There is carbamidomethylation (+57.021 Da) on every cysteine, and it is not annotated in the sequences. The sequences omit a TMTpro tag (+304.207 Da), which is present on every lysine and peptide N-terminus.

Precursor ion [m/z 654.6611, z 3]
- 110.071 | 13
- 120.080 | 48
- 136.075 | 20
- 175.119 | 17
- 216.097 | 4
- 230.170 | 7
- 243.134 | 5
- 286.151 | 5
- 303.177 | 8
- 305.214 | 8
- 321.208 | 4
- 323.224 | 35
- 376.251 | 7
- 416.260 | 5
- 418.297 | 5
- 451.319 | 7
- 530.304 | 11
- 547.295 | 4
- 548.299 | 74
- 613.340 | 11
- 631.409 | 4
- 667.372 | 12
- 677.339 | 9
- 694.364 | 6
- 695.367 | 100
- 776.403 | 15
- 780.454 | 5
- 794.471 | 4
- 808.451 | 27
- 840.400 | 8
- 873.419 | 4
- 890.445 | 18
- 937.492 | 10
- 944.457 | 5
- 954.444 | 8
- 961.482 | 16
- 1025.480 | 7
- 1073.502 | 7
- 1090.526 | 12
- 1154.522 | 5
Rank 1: AGDFLEANYM[Oxidation]NLQR
Match confidence: 0.99
Next best: nothing close
Mods: oxidation on M10; Molecular formula: C79[13C]7H133N21[15N]2O27S; Calculated mass: 1960.9638 Da; Mass error: -1.2 ppm; Matched intensity: 81%; Cleavages seen: 12 of 13; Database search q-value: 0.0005; Observed mass: 1960.961 Da; Order not fixed by the main ion series: G2-D3
Peak identities: immonium F at 120.08; immonium Y at 136.08; y1 at 175.12; internal LE at 243.13; y2-NH3 at 286.15; y2 at 303.18; cleaved tag at 305.21; b1 at 376.25; y3 at 416.26; y4 at 530.30; b3 at 548.30; y5-CH4SO at 613.34; a4 at 667.37; y5 at 677.34; b4 at 695.37; y6-CH4SO at 776.40; a5 at 780.45; b5 at 808.45; y6 at 840.40; y7-CH4SO at 890.45; b6 at 937.49; y7 at 954.44; y8-CH4SO at 961.48; y8 at 1025.48; y9-CH4SO at 1090.53; y9 at 1154.52

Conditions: Biological source: Homo sapiens. Enzymatic digestion was performed using trypsin. Which instrument and fragmentation? Orbitrap Exploris 480 and HCD.